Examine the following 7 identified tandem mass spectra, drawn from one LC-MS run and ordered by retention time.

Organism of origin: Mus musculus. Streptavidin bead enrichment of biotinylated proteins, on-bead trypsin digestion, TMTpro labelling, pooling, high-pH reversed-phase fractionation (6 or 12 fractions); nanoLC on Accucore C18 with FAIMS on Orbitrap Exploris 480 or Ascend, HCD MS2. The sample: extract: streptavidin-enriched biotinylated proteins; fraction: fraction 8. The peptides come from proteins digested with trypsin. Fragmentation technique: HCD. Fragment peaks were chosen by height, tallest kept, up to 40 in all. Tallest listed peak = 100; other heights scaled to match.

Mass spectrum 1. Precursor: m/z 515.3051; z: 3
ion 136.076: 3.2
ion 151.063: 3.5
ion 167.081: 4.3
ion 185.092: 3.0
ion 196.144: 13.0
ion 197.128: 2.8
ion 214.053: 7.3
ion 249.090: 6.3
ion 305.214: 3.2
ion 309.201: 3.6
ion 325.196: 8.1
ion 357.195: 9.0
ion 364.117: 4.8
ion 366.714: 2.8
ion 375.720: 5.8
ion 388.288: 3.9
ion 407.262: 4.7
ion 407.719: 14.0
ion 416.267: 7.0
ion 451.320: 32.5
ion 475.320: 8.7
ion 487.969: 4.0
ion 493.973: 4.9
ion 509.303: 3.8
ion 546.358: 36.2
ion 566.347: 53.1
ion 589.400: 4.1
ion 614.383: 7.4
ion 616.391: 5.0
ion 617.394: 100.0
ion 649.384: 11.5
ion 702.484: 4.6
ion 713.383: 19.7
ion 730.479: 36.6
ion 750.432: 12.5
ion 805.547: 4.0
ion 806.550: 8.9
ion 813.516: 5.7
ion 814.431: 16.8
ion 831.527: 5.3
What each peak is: 249.090 -> int(TM(+15.99)), 305.214 -> tag ion, 325.196 -> y3-CH4SO 2+, 357.195 -> y3 2+, 364.117 -> int(TM(+15.99)D), 375.720 -> y4-CH4SO 2+, 407.719 -> y4 2+, 451.320 -> y1, 475.320 -> b2, 493.973 -> p-CH4SO 3+, 509.303 -> p-H2O 3+, 546.358 -> b3, 566.347 -> y2, 589.400 -> a4, 617.394 -> b4, 649.384 -> y3-CH4SO, 702.484 -> a5, 713.383 -> y3, 730.479 -> b5, 750.432 -> y4-CH4SO, 813.516 -> b6-H2O, 814.431 -> y4, 831.527 -> b6
Leading candidate: (+304.21)-GLAAITM(+15.99)DK(+304.21) (firm)
Calculated mass: 1542.8937 Da
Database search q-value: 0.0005
Stretches of unproven order: G1-L2

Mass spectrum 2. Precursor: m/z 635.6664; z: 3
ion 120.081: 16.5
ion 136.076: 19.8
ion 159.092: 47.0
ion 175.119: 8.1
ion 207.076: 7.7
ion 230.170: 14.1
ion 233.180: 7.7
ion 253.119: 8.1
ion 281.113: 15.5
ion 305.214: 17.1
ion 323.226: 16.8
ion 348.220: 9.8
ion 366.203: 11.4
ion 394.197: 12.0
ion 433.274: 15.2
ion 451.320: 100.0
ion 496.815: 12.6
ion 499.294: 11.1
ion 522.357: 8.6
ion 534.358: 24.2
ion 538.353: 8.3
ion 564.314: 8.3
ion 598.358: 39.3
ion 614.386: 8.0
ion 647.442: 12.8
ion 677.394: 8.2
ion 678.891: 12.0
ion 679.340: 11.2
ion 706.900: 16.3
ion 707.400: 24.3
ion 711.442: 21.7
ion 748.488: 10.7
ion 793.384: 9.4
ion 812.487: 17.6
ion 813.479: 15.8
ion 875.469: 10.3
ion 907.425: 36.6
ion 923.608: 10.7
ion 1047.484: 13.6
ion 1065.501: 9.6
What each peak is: 159.092 -> imm W, 305.214 -> tag ion, 433.274 -> b1, 451.320 -> y1, 534.358 -> y2-CH4SO, 564.314 -> b2, 598.358 -> y2, 647.442 -> y3-CH4SO, 679.340 -> b3, 711.442 -> y3, 748.488 -> y4-CH4SO, 793.384 -> b4, 812.487 -> y4, 907.425 -> b5
Leading candidate: (+304.21)-QMDNNWTLM(+15.99)K(+304.21) (firm)
Calculated mass: 1903.9781 Da
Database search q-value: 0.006
Stretches of unproven order: none

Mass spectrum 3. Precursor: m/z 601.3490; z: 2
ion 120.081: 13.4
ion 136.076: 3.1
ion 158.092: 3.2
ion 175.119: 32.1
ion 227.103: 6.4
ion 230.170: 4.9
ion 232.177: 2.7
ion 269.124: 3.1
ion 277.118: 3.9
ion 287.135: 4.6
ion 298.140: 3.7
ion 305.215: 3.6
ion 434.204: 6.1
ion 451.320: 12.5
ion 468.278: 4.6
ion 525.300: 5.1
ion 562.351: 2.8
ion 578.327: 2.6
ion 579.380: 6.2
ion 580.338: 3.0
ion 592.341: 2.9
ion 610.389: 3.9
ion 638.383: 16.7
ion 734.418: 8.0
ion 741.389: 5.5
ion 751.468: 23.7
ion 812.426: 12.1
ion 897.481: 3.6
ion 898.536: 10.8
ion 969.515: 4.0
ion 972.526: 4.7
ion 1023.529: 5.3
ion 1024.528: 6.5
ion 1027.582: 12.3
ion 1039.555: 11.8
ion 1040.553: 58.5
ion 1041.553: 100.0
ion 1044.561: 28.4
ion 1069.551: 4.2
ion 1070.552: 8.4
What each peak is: 120.081 -> imm F, 136.076 -> imm Y, 158.092 -> y1-NH3, 175.119 -> y1, 287.135 -> y2-NH3, 305.215 -> tag ion, 434.204 -> y3-NH3, 468.278 -> b1, 525.300 -> b2, 592.341 -> p-H2O 2+, 610.389 -> a3, 638.383 -> b3, 734.418 -> y6, 751.468 -> b4, 898.536 -> b5, 1027.582 -> b6
Leading candidate: (+304.21)-YGLLFER (firm)
Calculated mass: 1200.6827 Da
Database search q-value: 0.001
Stretches of unproven order: none

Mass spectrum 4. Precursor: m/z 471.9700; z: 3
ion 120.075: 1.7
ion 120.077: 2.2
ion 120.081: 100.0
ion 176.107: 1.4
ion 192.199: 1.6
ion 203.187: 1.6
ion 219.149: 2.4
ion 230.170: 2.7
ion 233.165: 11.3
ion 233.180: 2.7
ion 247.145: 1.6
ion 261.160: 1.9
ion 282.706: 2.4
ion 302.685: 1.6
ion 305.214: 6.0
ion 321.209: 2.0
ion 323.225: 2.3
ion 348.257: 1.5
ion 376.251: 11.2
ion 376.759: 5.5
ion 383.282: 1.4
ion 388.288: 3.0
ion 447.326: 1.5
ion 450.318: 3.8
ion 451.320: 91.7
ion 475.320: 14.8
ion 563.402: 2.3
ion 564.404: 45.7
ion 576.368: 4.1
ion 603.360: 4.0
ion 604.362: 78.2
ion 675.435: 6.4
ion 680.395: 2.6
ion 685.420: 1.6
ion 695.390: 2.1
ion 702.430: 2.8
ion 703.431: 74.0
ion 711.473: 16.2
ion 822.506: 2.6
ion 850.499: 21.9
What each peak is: 120.081 -> imm F, 219.149 -> int(VF-CO), 233.165 -> int(FL-CO), 247.145 -> int(VF), 261.160 -> int(FL), 282.706 -> y2 2+, 305.214 -> tag ion, 348.257 -> a1, 376.251 -> b1, 447.326 -> a2, 451.320 -> y1, 475.320 -> b2, 564.404 -> y2, 576.368 -> a3, 604.362 -> b3, 675.435 -> a4, 685.420 -> b4-H2O, 703.431 -> b4, 711.473 -> y3, 822.506 -> a5, 850.499 -> b5
Leading candidate: (+304.21)-AVEVFLK(+304.21) (firm)
Calculated mass: 1412.8888 Da
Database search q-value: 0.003
Stretches of unproven order: none

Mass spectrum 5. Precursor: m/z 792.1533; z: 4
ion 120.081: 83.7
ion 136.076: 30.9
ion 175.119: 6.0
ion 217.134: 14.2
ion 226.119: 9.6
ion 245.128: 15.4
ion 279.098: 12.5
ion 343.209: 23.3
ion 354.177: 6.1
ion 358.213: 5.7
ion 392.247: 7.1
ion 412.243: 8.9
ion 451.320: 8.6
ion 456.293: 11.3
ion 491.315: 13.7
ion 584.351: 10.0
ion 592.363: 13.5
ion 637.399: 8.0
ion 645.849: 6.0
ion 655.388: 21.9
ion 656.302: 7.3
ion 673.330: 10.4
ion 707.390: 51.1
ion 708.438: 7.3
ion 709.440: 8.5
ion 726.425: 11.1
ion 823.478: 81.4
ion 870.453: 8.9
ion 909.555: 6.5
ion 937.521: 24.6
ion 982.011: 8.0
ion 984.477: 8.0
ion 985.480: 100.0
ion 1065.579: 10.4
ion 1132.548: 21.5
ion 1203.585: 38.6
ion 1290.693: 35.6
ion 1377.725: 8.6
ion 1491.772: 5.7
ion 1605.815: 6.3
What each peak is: 120.081 -> imm F, 136.076 -> imm Y, 175.119 -> y1, 217.134 -> int(PF-CO), 226.119 -> int(PQ), 245.128 -> int(PF), 279.098 -> int(DY), 343.209 -> y3, 354.177 -> int(PQQ), 358.213 -> int(PFL), 392.247 -> b1, 412.243 -> y8 2+, 456.293 -> y4, 491.315 -> b2, 584.351 -> y5, 592.363 -> b3, 645.849 -> y12 2+, 655.388 -> y6, 673.330 -> int(PFLNNS), 707.390 -> b4, 726.425 -> y7, 823.478 -> y8, 870.453 -> b5, 937.521 -> y9, 982.011 -> y18 2+, 985.480 -> b6, 1065.579 -> y10, 1132.548 -> b7, 1203.585 -> b8, 1290.693 -> y12, 1377.725 -> y13, 1491.772 -> y14, 1605.815 -> y15
Leading candidate: (+304.21)-SVTDYDFAPFLNNSPQQNPAAQLPAR (firm)
Calculated mass: 3164.5852 Da
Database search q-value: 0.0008
Stretches of unproven order: P9-L11, P15-Q16, P24-A25

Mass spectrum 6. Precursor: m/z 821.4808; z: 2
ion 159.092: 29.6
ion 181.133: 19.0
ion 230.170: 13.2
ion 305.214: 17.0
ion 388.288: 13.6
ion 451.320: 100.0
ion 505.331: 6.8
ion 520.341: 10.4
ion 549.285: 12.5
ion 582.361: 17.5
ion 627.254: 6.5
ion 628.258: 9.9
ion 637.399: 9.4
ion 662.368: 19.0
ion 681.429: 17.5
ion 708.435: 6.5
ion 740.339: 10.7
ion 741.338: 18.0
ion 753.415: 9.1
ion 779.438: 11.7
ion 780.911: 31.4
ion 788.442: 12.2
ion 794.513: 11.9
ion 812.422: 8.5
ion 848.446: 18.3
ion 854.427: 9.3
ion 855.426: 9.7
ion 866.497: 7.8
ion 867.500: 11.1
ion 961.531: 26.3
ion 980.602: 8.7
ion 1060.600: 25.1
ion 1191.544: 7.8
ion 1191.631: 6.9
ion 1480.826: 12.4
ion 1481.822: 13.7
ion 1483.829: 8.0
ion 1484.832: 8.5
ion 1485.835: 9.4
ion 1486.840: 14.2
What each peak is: 159.092 -> imm W, 305.214 -> tag ion, 451.320 -> y1, 549.285 -> b2, 582.361 -> y2, 662.368 -> b3, 681.429 -> y3, 794.513 -> y4, 848.446 -> b4, 961.531 -> b5, 980.602 -> y5, 1060.600 -> b6, 1191.631 -> b7
Leading candidate: (+304.21)-DELWLVMK(+304.21) (firm)
Calculated mass: 1640.9457 Da
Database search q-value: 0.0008
Stretches of unproven order: D1-E2

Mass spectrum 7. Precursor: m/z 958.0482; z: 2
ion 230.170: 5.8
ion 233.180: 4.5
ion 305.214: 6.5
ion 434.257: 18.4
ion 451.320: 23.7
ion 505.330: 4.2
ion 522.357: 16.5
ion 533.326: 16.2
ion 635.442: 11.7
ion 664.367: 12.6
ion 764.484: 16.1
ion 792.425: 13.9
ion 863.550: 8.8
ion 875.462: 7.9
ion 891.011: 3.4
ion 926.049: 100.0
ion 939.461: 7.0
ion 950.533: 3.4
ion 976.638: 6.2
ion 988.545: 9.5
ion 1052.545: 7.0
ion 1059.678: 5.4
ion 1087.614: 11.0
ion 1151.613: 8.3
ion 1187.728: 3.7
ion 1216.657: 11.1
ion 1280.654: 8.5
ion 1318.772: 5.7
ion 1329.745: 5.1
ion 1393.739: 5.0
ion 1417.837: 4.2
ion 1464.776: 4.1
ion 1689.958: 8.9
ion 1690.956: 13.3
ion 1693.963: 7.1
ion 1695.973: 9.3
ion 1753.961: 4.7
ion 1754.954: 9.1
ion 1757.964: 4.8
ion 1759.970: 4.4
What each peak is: 305.214 -> tag ion, 434.257 -> b1, 451.320 -> y1, 505.330 -> a2, 522.357 -> y2, 533.326 -> b2, 635.442 -> y3, 664.367 -> b3, 764.484 -> y4, 792.425 -> b4, 863.550 -> y5, 875.462 -> b5-CH4SO, 926.049 -> p-CH4SO 2+, 939.461 -> b5, 976.638 -> y6, 988.545 -> b6-CH4SO, 1052.545 -> b6, 1059.678 -> y7-CH4SO, 1087.614 -> b7-CH4SO, 1151.613 -> b7, 1187.728 -> y8-CH4SO, 1216.657 -> b8-CH4SO, 1280.654 -> b8, 1318.772 -> y9-CH4SO, 1329.745 -> b9-CH4SO, 1393.739 -> b9, 1417.837 -> y10-CH4SO, 1464.776 -> b10
Leading candidate: (+304.21)-EVMQM(+15.99)LVELAK(+304.21) (firm)
Calculated mass: 1914.0815 Da
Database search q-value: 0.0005
Stretches of unproven order: none